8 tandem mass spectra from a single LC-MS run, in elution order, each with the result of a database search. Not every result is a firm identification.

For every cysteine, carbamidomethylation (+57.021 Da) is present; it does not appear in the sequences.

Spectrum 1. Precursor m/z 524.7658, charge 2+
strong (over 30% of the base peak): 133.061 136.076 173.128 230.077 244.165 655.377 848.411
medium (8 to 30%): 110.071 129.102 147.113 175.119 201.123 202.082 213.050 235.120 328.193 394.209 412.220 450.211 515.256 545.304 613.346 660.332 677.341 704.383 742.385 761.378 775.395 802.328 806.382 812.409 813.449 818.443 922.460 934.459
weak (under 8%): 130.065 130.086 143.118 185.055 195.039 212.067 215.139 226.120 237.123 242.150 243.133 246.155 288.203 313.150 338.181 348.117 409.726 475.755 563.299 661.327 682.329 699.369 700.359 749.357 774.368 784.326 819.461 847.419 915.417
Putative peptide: LSSQADKDGK (long shot) / DNYPQSVPK at M+1 (long shot)
Annotation (first sequence): 129.102 y1-H2O; 130.086 y1-NH3; 147.113 y1; 173.128 a2; 201.123 b2; 761.378 y7; 848.411 y8

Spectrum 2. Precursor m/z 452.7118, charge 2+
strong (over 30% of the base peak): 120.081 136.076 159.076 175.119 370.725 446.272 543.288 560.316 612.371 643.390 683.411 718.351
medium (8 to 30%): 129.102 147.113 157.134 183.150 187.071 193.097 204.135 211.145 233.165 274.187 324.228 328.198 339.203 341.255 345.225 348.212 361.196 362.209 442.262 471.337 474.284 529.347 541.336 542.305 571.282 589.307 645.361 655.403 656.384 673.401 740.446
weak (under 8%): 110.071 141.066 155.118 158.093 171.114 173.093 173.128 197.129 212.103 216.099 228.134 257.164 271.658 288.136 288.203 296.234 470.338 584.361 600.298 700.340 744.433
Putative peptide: DAEDLWR (very likely)
Mods: none | Monoisotopic mass: 903.4086 Da | Error: +0.4 ppm | Share of listed intensity explained: 19% | Bond coverage: 5 of 6 | Protein's organism: Scophthalmus maximus
Annotation: 158.093 y1-NH3; 159.076 a2; 175.119 y1; 187.071 b2; 361.196 y2; 474.284 y3; 589.307 y4; 700.340 y5-H2O; 718.351 y5
Looks chimeric with: KLEAVAAINTAVR, charge 3, m/z 452.60; its peaks: 274.187 y2; 345.225 y3; 442.262 b4; 446.272 y4; 541.336 b5; 560.316 y5; 612.371 b6; 673.401 y6; 683.411 b7; 744.433 y7

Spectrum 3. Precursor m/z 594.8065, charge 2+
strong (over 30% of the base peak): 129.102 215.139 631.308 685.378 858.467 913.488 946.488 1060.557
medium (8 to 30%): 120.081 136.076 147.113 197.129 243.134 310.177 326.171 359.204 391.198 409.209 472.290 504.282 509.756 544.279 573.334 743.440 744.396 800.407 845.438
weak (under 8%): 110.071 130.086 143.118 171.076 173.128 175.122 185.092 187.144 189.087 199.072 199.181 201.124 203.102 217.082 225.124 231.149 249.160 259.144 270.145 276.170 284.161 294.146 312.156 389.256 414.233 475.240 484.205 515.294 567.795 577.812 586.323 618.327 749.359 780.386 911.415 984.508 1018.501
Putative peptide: ELTTISSFYK (very likely)
Mods: none | Monoisotopic mass: 1187.6074 Da | Error: -7.5 ppm | Share of listed intensity explained: 37% | Bond coverage: 7 of 9
Annotation: 120.081 F immonium; 129.102 y1-H2O; 130.086 y1-NH3; 136.076 Y immonium; 147.113 y1; 215.139 a2; 225.124 b2-H2O; 243.134 b2; 310.177 y2; 326.171 b3-H2O; 544.279 y4; 631.308 y5; 744.396 y6; 845.438 y7; 946.488 y8

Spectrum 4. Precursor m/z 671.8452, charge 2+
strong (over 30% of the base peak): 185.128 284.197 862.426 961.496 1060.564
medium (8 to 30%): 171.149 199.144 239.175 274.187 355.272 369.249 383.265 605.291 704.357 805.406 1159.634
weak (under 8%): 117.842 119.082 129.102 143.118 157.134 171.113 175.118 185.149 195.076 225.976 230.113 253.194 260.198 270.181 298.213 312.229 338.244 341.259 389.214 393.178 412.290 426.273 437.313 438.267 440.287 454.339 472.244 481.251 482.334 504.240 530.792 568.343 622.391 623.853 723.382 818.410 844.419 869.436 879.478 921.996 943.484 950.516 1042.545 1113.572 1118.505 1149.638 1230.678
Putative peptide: TQYAGVWYAVGK (long shot)
Annotation: 129.102 y1-H2O; 230.113 b2; 393.178 b3; 723.382 y6; 879.478 y8; 950.516 y9; 1113.572 y10
Looks chimeric with: IAVVVGTVTDDVR, charge 2, m/z 672.37; its peaks: 175.118 y1; 185.128 b2; 274.187 y2; 284.197 b3; 383.265 b4; 389.214 y3; 482.334 b5; 504.240 y4; 605.291 y5; 704.357 y6; 805.406 y7; 862.426 y8; 961.496 y9; 1060.564 y10; 1159.634 y11; 1230.678 y12

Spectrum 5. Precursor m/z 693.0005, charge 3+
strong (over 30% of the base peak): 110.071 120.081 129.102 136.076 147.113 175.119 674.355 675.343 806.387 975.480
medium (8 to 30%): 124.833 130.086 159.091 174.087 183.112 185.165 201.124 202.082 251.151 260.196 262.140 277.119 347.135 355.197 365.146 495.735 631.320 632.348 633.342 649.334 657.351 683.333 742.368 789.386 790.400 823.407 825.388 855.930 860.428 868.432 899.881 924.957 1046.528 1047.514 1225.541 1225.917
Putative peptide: unidentified

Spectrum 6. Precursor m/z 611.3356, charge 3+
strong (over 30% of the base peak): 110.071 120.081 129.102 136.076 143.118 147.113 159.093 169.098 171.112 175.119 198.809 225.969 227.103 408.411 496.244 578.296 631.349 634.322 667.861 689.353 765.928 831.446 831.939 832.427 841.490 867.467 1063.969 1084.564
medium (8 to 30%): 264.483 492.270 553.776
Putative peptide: VAMPVHLNEPLNTLQR (very likely)
Mods: none | Monoisotopic mass: 1830.9774 Da | Error: +4.1 ppm | Share of listed intensity explained: 39% | Bond coverage: 7 of 15
Annotation: 110.071 H immonium; 143.118 a2; 171.112 b2; 175.119 y1; 631.349 y5; 667.861 y11^2; 765.928 y13^2; 831.446 y14^2; 841.490 y7; 1084.564 y9

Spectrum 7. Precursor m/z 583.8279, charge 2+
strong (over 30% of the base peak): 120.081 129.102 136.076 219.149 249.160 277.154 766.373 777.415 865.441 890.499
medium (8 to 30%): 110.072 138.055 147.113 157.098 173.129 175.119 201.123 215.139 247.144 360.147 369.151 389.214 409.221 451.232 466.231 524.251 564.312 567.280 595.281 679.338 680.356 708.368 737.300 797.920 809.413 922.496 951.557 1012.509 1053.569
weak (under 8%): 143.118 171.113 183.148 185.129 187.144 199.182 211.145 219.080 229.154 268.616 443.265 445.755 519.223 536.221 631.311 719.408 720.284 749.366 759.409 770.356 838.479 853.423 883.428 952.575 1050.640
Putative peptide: unidentified
Several fragments fit a peptide of similar m/z: AM(ox)GIM(ox)NSFVSDIFER, charge 3, m/z 583.60; its peaks: 175.119 y1; 219.080 b2; 451.232 y3; 536.221 b5; 564.312 y4; 679.338 y5; 737.300 b7; 766.373 y6; 865.441 y7; 1012.509 y8

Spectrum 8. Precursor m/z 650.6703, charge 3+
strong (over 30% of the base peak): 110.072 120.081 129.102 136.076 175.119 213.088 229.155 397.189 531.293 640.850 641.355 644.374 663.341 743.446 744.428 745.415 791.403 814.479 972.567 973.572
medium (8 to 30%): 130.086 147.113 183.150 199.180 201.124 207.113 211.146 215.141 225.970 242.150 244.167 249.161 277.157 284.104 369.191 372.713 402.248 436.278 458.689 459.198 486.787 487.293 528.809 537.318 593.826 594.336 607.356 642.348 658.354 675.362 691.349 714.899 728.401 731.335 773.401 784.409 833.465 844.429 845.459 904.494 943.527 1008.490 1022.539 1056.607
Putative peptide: FSPAQAELYEAVLEVQR (near certain)
Mods: none | Monoisotopic mass: 1948.9894 Da | Error: -0.2 ppm | Share of listed intensity explained: 29% | Bond coverage: 9 of 16
Annotation: 120.081 F immonium; 136.076 Y immonium; 175.119 y1; 207.113 a2; 402.248 y3; 531.293 y4; 644.374 y5; 731.335 b7; 743.446 y6; 814.479 y7; 844.429 b8; 943.527 y8

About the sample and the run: Taxonomy: Scophthalmus maximus. Sample conditions: material: liver lipid droplets; time: 48 hours post-injection; treatment: PBS injection (control). The peptides come from proteins digested with trypsin. Acquired on Q Exactive HF with HCD.